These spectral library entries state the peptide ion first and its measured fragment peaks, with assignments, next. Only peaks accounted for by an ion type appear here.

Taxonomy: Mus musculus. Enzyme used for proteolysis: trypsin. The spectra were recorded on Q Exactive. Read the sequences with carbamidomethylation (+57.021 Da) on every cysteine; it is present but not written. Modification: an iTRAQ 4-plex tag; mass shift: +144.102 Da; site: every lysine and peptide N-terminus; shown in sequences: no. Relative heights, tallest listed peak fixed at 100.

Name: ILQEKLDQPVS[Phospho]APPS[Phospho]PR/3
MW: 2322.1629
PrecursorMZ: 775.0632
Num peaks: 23
101.07 14 immonium Q
102.06 13 immonium E
112.09 10 immonium R-NH3
145.11 63 whole tag
175.12 38 y1
230.20 13 a1
254.16 9 y2-H2O
258.19 18 b1
272.17 100 y2
341.19 15 y3-H3PO4
438.25 12 y4-H3PO4
450.79 22 b5++
499.34 12 b3
507.33 11 b6++
535.30 31 y5-H3PO4
564.85 100 b7++
606.34 11 y6-H3PO4
628.38 13 b4
628.88 48 b8++
630.36 5 internal-EKLD
900.57 11 b5
1128.69 15 b7
1256.74 9 b8
Estimated confidence: very strong, 99%

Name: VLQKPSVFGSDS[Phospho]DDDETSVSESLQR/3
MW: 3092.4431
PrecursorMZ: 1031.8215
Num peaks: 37
101.07 20 immonium Q
102.06 19 immonium E
120.08 40 immonium F
145.11 100 whole tag
167.08 14 internal-PS-H2O
175.12 69 y1
185.09 13 internal-PS
216.18 27 a1
217.08 11 internal-SE
244.18 38 b1
245.08 12 internal-DE
286.15 19 y2-NH3
303.18 12 y2
357.26 16 b2
379.26 34 b4++
416.26 12 y3
462.30 37 b6-H2O++
471.31 55 b6++
485.32 34 b3
488.25 15 internal-PSVFG
503.29 56 y4
511.83 13 b7-H2O++
514.35 17 internal-LQK
520.84 35 b7++
632.34 15 y5
719.37 80 y6
723.92 11 b11++
729.52 21 a4
757.52 77 b4
818.44 31 y7
905.47 56 y8
1006.52 45 y9
1040.67 19 b7
1117.55 12 y10-H2O
1135.56 29 y10
1250.58 24 y11
1365.60 13 y12
Estimated confidence: strong, 85%
Alternatives: VLQKPSVFGS[Phospho]DSDDDETSVSESLQR [very weak, 10%]

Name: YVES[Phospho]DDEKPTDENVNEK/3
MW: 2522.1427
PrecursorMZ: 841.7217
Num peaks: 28
145.11 100 whole tag
274.19 8 y1-NH3
280.18 21 a1
291.21 84 y1
308.17 75 b1
402.25 61 y2-H2O
407.24 24 b2
420.26 30 y2
517.27 16 y3-NH3
534.30 52 y3
536.28 20 b3
605.31 18 b4-H3PO4
618.80 24 b8-H3PO4++
633.37 16 y4
720.33 17 b5-H3PO4
731.39 20 y10++
747.41 17 y5
775.37 10 b11-H3PO4++
786.91 15 y11-H2O++
795.92 18 y11++
809.06 16 precursor-H3PO4+++
835.36 29 b6-H3PO4
858.44 10 y6-H2O
876.45 28 y6
964.40 9 b7-H3PO4
991.48 8 y7
1172.56 13 y9-NH3
1189.58 48 y9
Estimated confidence: very strong, 99%

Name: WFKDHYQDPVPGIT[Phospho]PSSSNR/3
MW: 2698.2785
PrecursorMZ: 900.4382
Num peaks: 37
110.07 37 immonium H
112.09 5 immonium R-NH3
120.08 5 immonium F
136.08 20 immonium Y
145.11 22 whole tag
155.08 28 internal-PG
175.12 28 y1
268.17 3 internal-PGI
301.13 4 internal-HY
331.19 11 b1
351.20 33 internal-PVPG
365.68 10 y7-H3PO4++
388.23 3 internal-KD
422.22 5 y8-H3PO4++
433.24 37 b4++
463.23 9 y4
499.26 27 y10-H3PO4++
501.77 46 b5++
535.30 4 internal-FKD
544.21 11 internal-DHYQ
583.30 17 b6++
629.30 4 y6-H2O
630.29 12 y6-NH3
647.31 100 y6
695.84 15 b8-H2O++
696.34 16 b8-H2O++ isotope
704.85 86 b8++
722.46 5 a3
730.35 21 y7-H3PO4
750.45 11 b3
843.43 6 y8-H3PO4
865.48 45 b4
997.51 82 y10-H3PO4
1002.54 11 b5
1165.61 4 b6
1193.63 19 y12-H3PO4
1408.68 5 b8
Estimated confidence: very strong, 99%

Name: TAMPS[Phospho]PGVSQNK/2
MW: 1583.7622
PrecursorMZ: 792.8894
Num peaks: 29
101.07 4 immonium Q
145.11 28 whole tag
218.16 17 a1
246.16 25 b1
274.19 4 y1-NH3
289.20 11 a2
291.22 29 y1
299.18 4 b2-H2O
317.19 100 b2
379.72 4 y6-H2O++
388.23 10 y2-NH3
405.26 34 y2
420.24 48 a3
437.25 3 y7++
448.24 55 b3
516.29 12 y3-NH3
533.32 12 y3
602.34 4 y4-H2O
603.32 4 y4-NH3
614.31 16 b5-H3PO4
620.35 51 y4
719.42 10 y5
743.90 9 precursor-H3PO4++
776.44 14 y6
855.48 3 y7-H2O
856.46 7 y7-NH3
873.49 47 y7
942.51 4 y8-H3PO4
1039.56 25 y9-H3PO4
Estimated confidence: very strong, 99%